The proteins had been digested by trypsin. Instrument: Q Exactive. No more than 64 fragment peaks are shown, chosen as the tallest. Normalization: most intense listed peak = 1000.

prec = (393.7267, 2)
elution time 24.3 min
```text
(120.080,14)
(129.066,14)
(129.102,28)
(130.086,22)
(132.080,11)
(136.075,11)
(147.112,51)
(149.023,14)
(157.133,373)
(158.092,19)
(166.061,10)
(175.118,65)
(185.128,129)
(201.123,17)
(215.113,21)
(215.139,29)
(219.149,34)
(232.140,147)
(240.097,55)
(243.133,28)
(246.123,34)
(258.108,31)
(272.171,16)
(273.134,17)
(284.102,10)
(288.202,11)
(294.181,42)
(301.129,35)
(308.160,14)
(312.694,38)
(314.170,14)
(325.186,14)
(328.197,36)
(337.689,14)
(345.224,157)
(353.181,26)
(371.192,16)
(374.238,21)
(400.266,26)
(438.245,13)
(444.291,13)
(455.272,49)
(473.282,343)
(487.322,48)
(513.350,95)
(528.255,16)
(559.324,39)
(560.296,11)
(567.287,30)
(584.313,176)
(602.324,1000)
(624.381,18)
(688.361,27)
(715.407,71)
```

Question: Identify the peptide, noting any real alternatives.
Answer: ALEQLGR
Confidence in the match: strong
Lower-ranked matches: ALEQIGR - very weak
The sequence fits with Ile and with Leu.

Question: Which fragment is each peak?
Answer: 157.13: a2, 158.09: y1-17, 175.12: y1, 185.13: b2, 215.11: y2-17, 215.14: LE-28 internal, 232.14: y2, 240.10: EQ-18 internal, 243.13: LE internal, 258.11: EQ internal, 314.17: b3, 328.20: y3-17, 345.22: y3, 353.18: LEQ-18 internal, 371.19: LEQ internal, 455.27: y4-18, 473.28: y4, 584.31: y5-18, 602.32: y5, 715.41: y6

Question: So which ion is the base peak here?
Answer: Ion y5 is the peak at m/z 602.324: the last 5 residues (EQLGR), charge 1+.

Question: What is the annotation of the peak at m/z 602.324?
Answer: Identity of m/z 602.324: y5 - the last 5 residues (EQLGR), charge 1+.